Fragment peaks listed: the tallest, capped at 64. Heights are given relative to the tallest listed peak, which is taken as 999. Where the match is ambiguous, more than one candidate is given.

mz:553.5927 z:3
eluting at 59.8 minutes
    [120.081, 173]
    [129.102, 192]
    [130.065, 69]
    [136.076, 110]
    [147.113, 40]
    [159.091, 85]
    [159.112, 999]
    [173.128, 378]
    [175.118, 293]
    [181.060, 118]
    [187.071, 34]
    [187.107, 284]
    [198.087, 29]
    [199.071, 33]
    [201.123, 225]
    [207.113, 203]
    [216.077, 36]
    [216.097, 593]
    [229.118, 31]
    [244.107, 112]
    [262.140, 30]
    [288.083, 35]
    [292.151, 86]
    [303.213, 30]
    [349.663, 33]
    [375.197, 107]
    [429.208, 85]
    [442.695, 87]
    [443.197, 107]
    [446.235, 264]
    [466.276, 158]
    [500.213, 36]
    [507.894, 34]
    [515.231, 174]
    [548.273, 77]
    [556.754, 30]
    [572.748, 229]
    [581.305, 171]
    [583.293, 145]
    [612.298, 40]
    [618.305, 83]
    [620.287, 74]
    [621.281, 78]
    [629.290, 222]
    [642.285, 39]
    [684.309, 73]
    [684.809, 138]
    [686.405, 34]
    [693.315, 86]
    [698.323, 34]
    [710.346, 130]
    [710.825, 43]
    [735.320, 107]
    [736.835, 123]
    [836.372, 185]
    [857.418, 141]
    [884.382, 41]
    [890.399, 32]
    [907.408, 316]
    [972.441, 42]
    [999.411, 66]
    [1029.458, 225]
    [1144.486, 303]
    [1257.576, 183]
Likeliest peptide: SVSQIDGDFEDYKR, 99%
Modified residues: none | Molecular formula: C71H107N19O27 | Intensity explained: 61% | Backbone bonds with an ion: 12 of 13 | From protein: ATP-binding cassette sub-family F member 1 (ABCF1, Q8NE71) | Residues: 816-829 | Protein's organism: Homo sapiens | Precursor neutral mass: 1657.756 Da
Fragment matches:
| m/z | ion |
|---|---|
| 120.081 | immonium F |
| 136.076 | immonium Y |
| 159.112 | a2 |
| 175.118 | y1 |
| 187.107 | b2 |
| 198.087 | internal-SQ-H2O |
| 201.123 | internal-ID-CO |
| 216.097 | internal-SQ |
| 229.118 | internal-ID |
| 288.083 | internal-DGD |
| 303.213 | y2 |
| 429.208 | y6²⁺ |
| 466.276 | y3 |
| 515.231 | y8²⁺ |
| 572.748 | y9²⁺ |
| 581.305 | y4 |
| 612.298 | b6-H2O |
| 620.287 | y10-H2O²⁺ |
| 629.290 | y10²⁺ |
| 684.309 | y11-H2O²⁺ |
| 684.809 | y11-NH3²⁺ |
| 693.315 | y11²⁺ |
| 710.346 | y5 |
| 736.835 | y12²⁺ |
| 857.418 | y6 |
| 972.441 | y7 |
| 1029.458 | y8 |
| 1144.486 | y9 |
| 1257.576 | y10 |
Another precursor seems to contribute: KGWLSLHTGNLDGEDHAAER, charge 4, m/z 552.27; its peaks: y3 375.197, y4 446.235, y5 583.293, y6 698.323, y8 884.382, y9 999.411

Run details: Sample organism: Homo sapiens. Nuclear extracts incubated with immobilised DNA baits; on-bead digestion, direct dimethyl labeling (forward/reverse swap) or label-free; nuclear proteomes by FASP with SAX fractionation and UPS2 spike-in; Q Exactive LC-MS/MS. Conditions of this sample: strain: K562; treatment: none (nuclear proteome); extract: nuclear extract, FASP digest; method: label-free, SAX fractionation; fraction: SAX pH 5. MS2 fragmentation method: HCD.